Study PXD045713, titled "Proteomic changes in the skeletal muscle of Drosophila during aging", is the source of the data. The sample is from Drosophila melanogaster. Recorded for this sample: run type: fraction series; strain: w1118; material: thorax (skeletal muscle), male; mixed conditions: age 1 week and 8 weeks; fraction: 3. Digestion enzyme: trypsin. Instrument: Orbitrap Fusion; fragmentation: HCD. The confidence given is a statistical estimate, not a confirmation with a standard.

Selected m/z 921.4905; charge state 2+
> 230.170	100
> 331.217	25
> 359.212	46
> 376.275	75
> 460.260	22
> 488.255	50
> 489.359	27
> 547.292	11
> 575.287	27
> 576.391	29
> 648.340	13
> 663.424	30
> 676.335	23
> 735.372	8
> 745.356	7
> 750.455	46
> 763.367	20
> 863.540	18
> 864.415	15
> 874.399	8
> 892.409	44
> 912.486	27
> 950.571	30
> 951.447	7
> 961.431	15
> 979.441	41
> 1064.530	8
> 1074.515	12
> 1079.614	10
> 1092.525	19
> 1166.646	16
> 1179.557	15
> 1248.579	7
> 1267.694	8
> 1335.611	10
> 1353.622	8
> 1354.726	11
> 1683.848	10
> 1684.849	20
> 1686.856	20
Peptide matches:
1. (tmt)-EESTSESLSSSLK(tmt) (confidence 0.99)
Modifications: a TMT 6/10/11-plex tag on the N-terminus and a TMT 6/10/11-plex tag on K13
Molecular formula: C71[13C]8H134N16[15N]2O31
Calculated mass: 1840.9671 Da
Error: -0.4 ppm
Bond coverage: 12 of 12
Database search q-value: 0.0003
Protein: Microtubule-associated protein futsch (futsch, Q9W596)
Order not fixed by the main ion series: none
What each peak is: 376.28 y(1) | 489.36 y(2) | 576.39 y(3) | 663.42 y(4) | 750.46 y(5) | 863.54 y(6) | 950.57 y(7) | 1079.61 y(8) | 1166.65 y(9) | 1267.69 y(10) | 1354.73 y(11) | 359.21 b(1) | 488.26 b(2) | 575.29 b(3) | 676.34 b(4) | 763.37 b(5) | 892.41 b(6) | 979.44 b(7) | 1092.53 b(8) | 1179.56 b(9) | 1353.62 b(11) | 745.36 b(5)-H2O | 874.40 b(6)-H2O | 961.43 b(7)-H2O | 1074.52 b(8)-H2O | 1248.58 b(10)-H2O | 1335.61 b(11)-H2O | 331.22 a(1) | 460.26 a(2) | 547.29 a(3) | 648.34 a(4) | 735.37 a(5) | 864.42 a(6) | 951.45 a(7) | 1064.53 a(8) | 912.49 prec-H2O++ | 230.17 intact tag